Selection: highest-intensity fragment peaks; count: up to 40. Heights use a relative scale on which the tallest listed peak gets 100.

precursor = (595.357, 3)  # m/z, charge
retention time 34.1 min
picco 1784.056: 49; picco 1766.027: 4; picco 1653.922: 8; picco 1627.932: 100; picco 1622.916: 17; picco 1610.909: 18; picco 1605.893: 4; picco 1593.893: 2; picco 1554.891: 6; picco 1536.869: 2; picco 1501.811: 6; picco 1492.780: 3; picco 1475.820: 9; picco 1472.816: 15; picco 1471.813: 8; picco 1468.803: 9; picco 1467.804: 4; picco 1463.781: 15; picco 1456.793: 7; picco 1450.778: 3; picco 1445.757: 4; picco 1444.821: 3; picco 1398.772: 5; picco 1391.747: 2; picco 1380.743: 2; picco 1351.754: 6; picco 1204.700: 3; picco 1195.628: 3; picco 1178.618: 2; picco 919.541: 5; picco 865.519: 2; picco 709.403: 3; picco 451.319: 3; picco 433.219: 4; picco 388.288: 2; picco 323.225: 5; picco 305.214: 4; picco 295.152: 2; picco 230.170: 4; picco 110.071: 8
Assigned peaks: whole tag 305.214, b3 433.219, y1 451.319, y3 709.403, b4 865.519, y5 919.541, b7 1204.700, precursor 1784.056
Assignment: RFEK(tmtpro)PLEEK(tmtpro)
Reliability: medium
Neutral mass: 1783.049 Da

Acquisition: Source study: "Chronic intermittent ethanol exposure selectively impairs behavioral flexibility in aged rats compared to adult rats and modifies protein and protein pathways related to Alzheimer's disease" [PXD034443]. organism=Rattus norvegicus. Recorded for this sample: material: hippocampus; time: young adult (8 weeks old at start); tmt mix: ethanol gavage and water gavage rats; fraction: 22. The proteins were cleaved with trypsin. Acquisition was done on Q Exactive HF.